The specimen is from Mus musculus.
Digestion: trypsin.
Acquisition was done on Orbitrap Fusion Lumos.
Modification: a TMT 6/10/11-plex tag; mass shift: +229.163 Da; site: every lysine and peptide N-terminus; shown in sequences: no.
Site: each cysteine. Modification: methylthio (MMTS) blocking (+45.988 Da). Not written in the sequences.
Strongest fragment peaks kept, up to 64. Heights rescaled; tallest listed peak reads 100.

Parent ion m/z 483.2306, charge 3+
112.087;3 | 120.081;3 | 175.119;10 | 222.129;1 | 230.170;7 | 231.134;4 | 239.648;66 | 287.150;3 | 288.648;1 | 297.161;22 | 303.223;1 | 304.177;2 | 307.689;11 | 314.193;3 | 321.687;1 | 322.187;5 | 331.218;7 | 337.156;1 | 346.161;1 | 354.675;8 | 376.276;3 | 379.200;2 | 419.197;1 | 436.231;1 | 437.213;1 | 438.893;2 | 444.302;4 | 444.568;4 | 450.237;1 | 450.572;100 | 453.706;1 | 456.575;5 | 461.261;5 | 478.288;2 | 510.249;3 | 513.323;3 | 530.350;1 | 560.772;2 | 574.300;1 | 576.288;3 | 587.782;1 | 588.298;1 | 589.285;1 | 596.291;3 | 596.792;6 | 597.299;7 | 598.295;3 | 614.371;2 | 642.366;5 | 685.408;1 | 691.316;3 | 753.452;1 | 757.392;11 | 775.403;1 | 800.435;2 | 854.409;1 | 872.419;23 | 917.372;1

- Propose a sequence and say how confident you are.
  TLS[Phospho]EDDFRR
Confidence: very high, 99%

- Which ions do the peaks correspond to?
  immonium R-NH3: 112.087
immonium F: 120.081
y1: 175.119
intact tag: 230.170
y3-NH3(2+): 231.134
y3(2+): 239.648
y4-NH3(2+): 288.648
y4(2+): 297.161
a1: 303.223
internal FR: 304.177
y2-NH3: 314.193
b1: 331.218
y5-NH3(2+): 346.161
y5(2+): 354.675
y6(2+): 419.197
b2: 444.302
precursor-H3PO4(3+): 450.572
y7-H3PO4(2+): 453.706
y3-NH3: 461.261
y3: 478.288
y8-H3PO4(2+): 510.249
b3-H3PO4: 513.323
y4-NH3: 576.288
b8-H3PO4(2+): 588.298
b4-H3PO4: 642.366
y5-NH3: 691.316
b5-H3PO4: 757.392
b6-H3PO4: 872.419

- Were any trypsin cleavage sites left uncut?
  Yes, 1; the enzyme did not cut after R8.

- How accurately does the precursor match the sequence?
  The calculated value is m/z 483.2308, and the resulting error is -0.5 ppm.